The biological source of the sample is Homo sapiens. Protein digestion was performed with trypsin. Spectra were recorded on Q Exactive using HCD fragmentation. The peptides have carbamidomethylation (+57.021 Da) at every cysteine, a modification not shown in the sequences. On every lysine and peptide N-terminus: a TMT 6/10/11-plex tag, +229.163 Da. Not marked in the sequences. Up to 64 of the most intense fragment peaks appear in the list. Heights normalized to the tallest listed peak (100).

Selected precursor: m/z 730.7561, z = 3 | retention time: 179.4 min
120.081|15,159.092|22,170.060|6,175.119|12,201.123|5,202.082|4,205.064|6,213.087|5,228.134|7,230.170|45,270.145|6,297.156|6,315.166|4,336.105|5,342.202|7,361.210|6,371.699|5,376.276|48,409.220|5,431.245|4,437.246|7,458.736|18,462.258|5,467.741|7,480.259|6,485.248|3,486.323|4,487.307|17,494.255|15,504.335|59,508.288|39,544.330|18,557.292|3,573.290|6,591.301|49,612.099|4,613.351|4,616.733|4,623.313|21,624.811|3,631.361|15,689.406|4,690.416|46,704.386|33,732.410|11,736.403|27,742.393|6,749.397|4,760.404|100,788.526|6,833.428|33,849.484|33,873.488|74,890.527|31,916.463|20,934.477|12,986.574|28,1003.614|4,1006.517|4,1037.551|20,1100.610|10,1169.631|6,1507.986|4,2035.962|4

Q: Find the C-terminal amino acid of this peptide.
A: Residue: lysine (K).

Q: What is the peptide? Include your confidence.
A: NSLSEILNSISLWQK (0.99)

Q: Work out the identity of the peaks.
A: 159.09 Imm-W, 201.12 int(SL), 202.08 int(NS), 228.13 int(LN), 230.17 tag ion, 297.16 int(LNS-H2O), 315.17 int(LNS), 376.28 y1, 431.25 b2, 486.32 y2-H2O, 487.31 y2-NH3, 504.34 y2, 544.33 b3, 613.35 b4-H2O, 631.36 b4, 690.42 y3, 732.41 a5, 742.39 b5-H2O, 760.40 b5, 873.49 b6, 890.53 y5, 986.57 b7, 1003.61 y6, 1100.61 b8, 1169.63 b9-H2O
Probably co-isolated: MTELETAM[Oxidation]GMIIDVFSR, 3+, precursor 730.37. Ions: 175.12 y1, 409.22 y3, 462.26 b2, 508.29 y4, 591.30 b3, 623.31 y5, 704.39 b4, 736.40 y6, 833.43 b5, 849.48 y7, 934.48 b6, 1037.55 y9